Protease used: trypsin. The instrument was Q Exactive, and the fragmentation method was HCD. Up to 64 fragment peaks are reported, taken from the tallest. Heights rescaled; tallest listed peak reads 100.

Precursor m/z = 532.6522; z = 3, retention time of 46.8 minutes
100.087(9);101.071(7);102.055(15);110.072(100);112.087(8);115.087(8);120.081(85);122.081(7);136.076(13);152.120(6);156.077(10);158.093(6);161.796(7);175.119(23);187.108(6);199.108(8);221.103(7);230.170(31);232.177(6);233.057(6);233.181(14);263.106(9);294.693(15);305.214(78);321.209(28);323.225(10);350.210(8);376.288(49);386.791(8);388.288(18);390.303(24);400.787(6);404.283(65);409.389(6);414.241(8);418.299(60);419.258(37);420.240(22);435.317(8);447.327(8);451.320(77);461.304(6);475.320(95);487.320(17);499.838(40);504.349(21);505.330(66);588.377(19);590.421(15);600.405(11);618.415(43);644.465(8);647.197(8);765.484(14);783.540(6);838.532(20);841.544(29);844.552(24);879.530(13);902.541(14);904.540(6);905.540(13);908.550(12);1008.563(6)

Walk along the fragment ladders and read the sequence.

The precursor appears at m/z 532.6522 with charge 3+; its neutral mass is 1594.935 Da.

Reading the b ions from the N-terminus, with a proton (1.007) as the start:
b1 418.299: +417.292 = L/I with the terminal +304.21
b2 505.330: +87.031 = S
b3 618.415: +113.085 = L/I
b4 765.484: +147.069 = F
b5 879.530: +114.046 = N
b6 1008.563: +129.033 = E
Difference between MH+ less water and the last b ion: 569.37 = maybe H + K(+304.21); order not shown

These singly charged ions give only part of the sequence: (tmtpro)-LSLFNE[569.37 Da]. I and L are not distinguished.

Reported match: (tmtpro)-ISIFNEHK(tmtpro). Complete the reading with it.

Gap 569.37 -> HK(tmtpro) (569.361)
Calculated mass 1594.933 Da; observed 1594.935 Da.

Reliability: high, 99%
Annotation:
imm(H)	110.072
imm(F)	120.081
cleaved tag	305.214
y1	451.320
b2	505.330
b1	418.299
b3	618.415
a1	390.303
y2	588.377
b2-H2O	487.320
imm(E)	102.055
y2++	294.693
a3	590.421
b4	765.484
b5	879.530
b3-H2O	600.405
y3-H2O++	350.210
b6	1008.563